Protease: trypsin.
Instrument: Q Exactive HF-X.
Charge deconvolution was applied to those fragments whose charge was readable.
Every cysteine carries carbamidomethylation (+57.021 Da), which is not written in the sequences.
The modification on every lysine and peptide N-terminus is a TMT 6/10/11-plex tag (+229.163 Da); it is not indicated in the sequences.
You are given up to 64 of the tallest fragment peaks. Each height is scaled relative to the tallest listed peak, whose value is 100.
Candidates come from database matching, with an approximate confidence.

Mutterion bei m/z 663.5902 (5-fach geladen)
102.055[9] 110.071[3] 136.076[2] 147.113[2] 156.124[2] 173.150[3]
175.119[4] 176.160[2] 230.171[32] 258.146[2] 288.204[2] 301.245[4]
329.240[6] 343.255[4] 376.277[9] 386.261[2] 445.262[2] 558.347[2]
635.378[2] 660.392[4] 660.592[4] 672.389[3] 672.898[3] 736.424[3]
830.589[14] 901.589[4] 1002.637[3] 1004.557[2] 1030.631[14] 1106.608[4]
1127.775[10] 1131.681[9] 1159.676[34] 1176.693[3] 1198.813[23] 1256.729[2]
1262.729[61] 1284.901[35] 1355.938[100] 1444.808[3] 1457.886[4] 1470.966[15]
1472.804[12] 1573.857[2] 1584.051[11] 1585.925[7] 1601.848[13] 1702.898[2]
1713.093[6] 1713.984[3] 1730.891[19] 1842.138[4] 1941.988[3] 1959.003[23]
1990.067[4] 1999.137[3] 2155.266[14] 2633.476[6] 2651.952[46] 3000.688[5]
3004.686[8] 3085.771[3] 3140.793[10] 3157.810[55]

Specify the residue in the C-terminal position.
K (lysine).

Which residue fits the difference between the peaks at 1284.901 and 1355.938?
The interval measures 71.037 and matches alanine (A), residue mass 71.037.

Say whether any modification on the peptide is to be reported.
Modifications to report: none.

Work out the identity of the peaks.
376.28 -> y1, 830.59 -> y3, 1284.90 -> y5, 1355.94 -> y6, 1470.97 -> y7, 1584.05 -> y8, 1713.09 -> y9, 1842.14 -> y10, 2155.27 -> y13, 329.24 -> b1, 901.59 -> b4, 1030.63 -> b5, 1159.68 -> b6, 1256.73 -> b7, 672.39 -> b8^2, 1472.80 -> b9, 1601.85 -> b10, 1730.89 -> b11, 1959.00 -> b13, 1941.99 -> b13-17, 301.25 -> a1, 1002.64 -> a5, 1131.68 -> a6, 1444.81 -> a9, 1573.86 -> a10, 1702.90 -> a11, 102.06 -> imm(E), 230.17 -> whole tag

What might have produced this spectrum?
- VTKNEEPSEEEIDAPKPKK (prob. 0.99)

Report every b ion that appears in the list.
b1, b4, b5, b6, b7, b8, b9, b10, b11 and b13.